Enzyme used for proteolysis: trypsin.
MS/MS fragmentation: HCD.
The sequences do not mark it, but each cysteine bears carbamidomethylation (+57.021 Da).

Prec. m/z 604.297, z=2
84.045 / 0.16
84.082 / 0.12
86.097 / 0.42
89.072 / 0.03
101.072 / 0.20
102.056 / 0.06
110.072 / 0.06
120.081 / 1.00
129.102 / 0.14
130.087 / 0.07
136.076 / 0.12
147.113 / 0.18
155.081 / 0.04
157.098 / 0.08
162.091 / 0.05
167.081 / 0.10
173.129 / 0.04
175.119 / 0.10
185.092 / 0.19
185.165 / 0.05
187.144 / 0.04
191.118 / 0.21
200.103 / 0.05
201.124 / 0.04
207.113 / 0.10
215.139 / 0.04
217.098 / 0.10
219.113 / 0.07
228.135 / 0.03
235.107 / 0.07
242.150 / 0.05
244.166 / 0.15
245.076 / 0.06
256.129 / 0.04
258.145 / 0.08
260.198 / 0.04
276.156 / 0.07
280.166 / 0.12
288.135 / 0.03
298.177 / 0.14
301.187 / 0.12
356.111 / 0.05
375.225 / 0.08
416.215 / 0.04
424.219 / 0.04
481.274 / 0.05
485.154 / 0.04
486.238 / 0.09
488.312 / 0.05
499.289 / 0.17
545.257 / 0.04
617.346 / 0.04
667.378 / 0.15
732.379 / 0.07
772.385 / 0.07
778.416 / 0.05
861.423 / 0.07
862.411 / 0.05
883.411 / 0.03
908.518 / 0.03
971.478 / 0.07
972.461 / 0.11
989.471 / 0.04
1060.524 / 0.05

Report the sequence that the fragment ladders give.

Converting the precursor at m/z 604.297 (2+) to neutral mass gives 1206.579 Da.

Series: y; read from: C-terminus; start: water plus a proton (19.018):
y1 147.113: +128.095 = K
y2 276.156: +129.043 = E
y3 375.225: +99.069 = V
y4 488.312: +113.087 = L/I
y5 617.346: +129.034 = E
y6 732.379: +115.033 = D
y7 861.423: +129.044 = E
y8 989.471: +128.048 = Q
y9 1060.524: +71.053 = A
Between the last y ion and the whole peptide (MH+): 147.06 = F

The matched sequence, FAQEDELVEK, has a theoretical mass of 1206.577 Da. These steps cannot tell L from I.

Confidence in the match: 0.99
Peak assignments:
m/z 84.045: E-H2O immonium
m/z 84.082: K-NH3 immonium
m/z 86.097: L/I immonium
m/z 101.072: Q immonium
m/z 102.056: E immonium
m/z 120.081: F immonium
m/z 129.102: y1-H2O
m/z 130.087: y1-NH3
m/z 147.113: y1
m/z 191.118: a2
m/z 200.103: AQ internal
m/z 219.113: b2
m/z 245.076: ED internal
m/z 258.145: y2-H2O
m/z 276.156: y2
m/z 375.225: y3
m/z 486.238: y8-H2O^2+
m/z 488.312: y4
m/z 617.346: y5
m/z 732.379: y6
m/z 861.423: y7
m/z 971.478: y8-H2O
m/z 972.461: y8-NH3
m/z 989.471: y8
m/z 1060.524: y9
Looks chimeric with: FSAQNIEDGPK, charge 2, m/z 603.30; its peaks: b2 235.107, y2 244.166, y3 301.187, y4 416.215, y5 545.257, y7 772.385